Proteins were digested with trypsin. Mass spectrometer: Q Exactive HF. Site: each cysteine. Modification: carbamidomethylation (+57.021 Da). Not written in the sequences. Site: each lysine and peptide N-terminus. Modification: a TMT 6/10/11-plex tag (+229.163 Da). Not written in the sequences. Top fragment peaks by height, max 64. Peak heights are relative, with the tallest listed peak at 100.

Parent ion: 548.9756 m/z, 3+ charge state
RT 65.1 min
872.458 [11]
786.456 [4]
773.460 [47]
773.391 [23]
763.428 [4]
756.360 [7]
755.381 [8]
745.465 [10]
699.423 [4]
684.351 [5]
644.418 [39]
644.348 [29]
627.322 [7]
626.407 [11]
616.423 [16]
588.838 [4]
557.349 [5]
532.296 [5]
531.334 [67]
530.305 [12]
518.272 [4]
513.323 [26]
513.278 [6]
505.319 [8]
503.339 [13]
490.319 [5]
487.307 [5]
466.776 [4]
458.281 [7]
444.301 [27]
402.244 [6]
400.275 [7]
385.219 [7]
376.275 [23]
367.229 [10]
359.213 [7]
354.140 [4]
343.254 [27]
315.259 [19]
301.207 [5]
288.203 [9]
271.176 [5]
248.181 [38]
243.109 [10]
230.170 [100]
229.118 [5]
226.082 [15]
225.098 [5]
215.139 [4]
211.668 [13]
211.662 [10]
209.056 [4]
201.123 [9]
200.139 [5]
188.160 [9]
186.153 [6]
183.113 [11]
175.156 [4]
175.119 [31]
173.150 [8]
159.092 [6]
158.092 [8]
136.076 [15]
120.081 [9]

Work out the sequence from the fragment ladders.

At charge 3+, a precursor m/z of 548.9756 gives a neutral mass of 1643.905 Da.

Start at 19.018 (water plus a proton) and follow the y series from the C-terminus:
y1 175.119: +156.101 = R
y2 288.203: +113.084 = L/I
y3 402.244: +114.041 = N
y4 530.305: +128.061 = Q
y5 644.348: +114.043 = N
y6 773.391: +129.043 = E
y7 872.458: +99.067 = V
From the last y ion up to MH+: 772.45 = a gap of unknown composition

b ladder (N-terminus first), start = proton (1.007):
b1 343.254: +342.247 = L/I with the terminal +229.16
b2 444.301: +101.047 = T
b3 531.334: +87.033 = S
b4 644.418: +113.084 = L/I
b5 773.460: +129.042 = E

Match: ITSLEVENQNLR, calculated mass 1643.905 Da. Note that the steps do not separate L from I.

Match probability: 99%
Peak assignments: y1-NH3 158.092, y1 175.119, internal SL-H2O 183.113, internal SL 201.123, internal EV 229.118, whole tag 230.170, internal NQ 243.109, y2-NH3 271.176, y2 288.203, a1 315.259, b1 343.254, y3-NH3 385.219, y3 402.244, b2 444.301, a3 503.339, y4-NH3 513.278, b3-H2O 513.323, y4 530.305, b3 531.334, a4 616.423, b4-H2O 626.407, y5-NH3 627.322, y5 644.348, b4 644.418, a5 745.465, y6-H2O 755.381, y6-NH3 756.360, y6 773.391, b5 773.460, y7 872.458